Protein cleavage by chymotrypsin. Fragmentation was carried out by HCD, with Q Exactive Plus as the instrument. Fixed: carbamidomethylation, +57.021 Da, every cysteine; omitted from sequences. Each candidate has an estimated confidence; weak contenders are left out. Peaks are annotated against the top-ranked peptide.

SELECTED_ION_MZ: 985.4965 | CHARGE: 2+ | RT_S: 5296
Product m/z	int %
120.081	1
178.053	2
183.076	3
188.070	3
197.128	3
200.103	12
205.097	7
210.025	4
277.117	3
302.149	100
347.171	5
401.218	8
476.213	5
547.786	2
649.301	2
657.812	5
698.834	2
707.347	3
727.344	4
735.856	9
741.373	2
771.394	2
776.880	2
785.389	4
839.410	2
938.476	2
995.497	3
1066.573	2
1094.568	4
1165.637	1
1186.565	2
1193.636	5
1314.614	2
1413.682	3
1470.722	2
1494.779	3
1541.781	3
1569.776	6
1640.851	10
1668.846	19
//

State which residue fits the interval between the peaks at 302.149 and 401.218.
It works out to 99.069, which fits valine (V) (residue mass 99.068).

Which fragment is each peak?
y1 +W 205.097; y2 +P 302.149; y3 +V 401.218; y13 1494.779; b2 +AQ 200.103; b3 +F 347.171; b4 +E 476.213; b10 1186.565; b11 +Q 1314.614; b11^2 657.812; b12 +V 1413.682; b12^2 707.347; b13^2 +G 735.856; b14 +V 1569.776; b14^2 785.389; b15 +V 1668.846; b2-17 183.076; b11-17^2 649.301; b12-17^2 698.834; b13-17^2 727.344; b14-17^2 776.880; a14 1541.781; a15 1640.851; internal VP 197.128; internal FE 277.117; Imm-F 120.081

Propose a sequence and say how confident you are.
AQFEPSQRQNQVGVVPW
Assignment confidence: 99%